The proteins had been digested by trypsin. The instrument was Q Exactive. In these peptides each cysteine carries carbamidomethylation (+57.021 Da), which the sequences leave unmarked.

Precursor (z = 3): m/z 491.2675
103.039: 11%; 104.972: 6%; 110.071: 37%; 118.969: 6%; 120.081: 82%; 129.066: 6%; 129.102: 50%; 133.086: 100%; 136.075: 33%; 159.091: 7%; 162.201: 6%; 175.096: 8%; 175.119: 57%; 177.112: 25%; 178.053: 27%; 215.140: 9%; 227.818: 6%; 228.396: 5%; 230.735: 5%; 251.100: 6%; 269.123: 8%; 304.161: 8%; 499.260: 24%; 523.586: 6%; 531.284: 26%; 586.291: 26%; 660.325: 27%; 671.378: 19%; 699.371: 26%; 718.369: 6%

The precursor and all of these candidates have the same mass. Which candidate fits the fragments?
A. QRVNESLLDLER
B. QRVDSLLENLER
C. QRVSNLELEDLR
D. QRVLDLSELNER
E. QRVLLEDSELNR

B. The number of matched b and y ions is 2 for A, 7 for B, 1 for C, 4 for D and 2 for E.

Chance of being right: 0.99
Peak labels: 175.119 (y1), 660.325 (y5), 531.284 (y4), 586.291 (b5), 699.371 (b6), 499.260 (b4), 671.378 (a6), 304.161 (y2)